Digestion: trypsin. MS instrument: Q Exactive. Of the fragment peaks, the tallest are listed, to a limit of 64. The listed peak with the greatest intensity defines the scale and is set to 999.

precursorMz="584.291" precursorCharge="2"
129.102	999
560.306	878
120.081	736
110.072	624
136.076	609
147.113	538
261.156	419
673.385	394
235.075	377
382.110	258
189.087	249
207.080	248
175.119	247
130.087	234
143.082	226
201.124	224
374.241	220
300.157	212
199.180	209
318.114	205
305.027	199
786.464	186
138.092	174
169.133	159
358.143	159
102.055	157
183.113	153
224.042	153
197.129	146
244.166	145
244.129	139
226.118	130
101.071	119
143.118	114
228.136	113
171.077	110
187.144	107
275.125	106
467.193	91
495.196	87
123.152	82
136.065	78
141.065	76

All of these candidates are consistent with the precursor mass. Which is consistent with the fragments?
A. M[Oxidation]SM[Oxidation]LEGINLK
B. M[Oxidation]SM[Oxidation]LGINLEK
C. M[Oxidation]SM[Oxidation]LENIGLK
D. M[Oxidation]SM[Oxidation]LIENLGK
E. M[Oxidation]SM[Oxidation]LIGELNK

Option E, M[Oxidation]SM[Oxidation]LIGELNK.

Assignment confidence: 99%
Identified fragments: y1-H2O (129.102); y5 (560.306); y1 (147.113); y2 (261.156); y6 (673.385); b2 (235.075); b3 (382.110); a2 (207.080); y1-NH3 (130.087); y3 (374.241); internal IGE (300.157); b3-CH4SO (318.114); y7 (786.464); Imm-E (102.055); y2-NH3 (244.129); b2-CH4SO (171.077); b4 (495.196)